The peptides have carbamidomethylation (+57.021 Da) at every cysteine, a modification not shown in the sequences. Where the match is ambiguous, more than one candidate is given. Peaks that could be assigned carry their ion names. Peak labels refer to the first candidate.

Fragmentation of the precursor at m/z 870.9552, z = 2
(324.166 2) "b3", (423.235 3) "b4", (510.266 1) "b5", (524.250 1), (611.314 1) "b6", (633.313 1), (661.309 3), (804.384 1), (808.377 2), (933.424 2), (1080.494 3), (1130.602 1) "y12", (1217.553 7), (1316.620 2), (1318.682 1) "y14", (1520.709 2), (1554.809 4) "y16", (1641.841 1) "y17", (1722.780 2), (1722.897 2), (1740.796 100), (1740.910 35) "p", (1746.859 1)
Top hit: VSHVSTGGGASLELLEGK
Match confidence: fairly high
Other candidates: none
Calculated monoisotopic mass: 1739.9054 Da | Matched intensity: 27%

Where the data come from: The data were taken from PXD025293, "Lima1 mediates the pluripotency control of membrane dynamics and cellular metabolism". The sample material stems from Mus musculus. The sample: treatment: proximity-dependent biotinylation of Lima1 interactors; extract: anti-biotin antibody enrichment of biotinylated peptides. Cleavage enzyme: trypsin. The measurements were made on timsTOF Pro. The software merged each recognised isotope cluster into one peak at charge 1.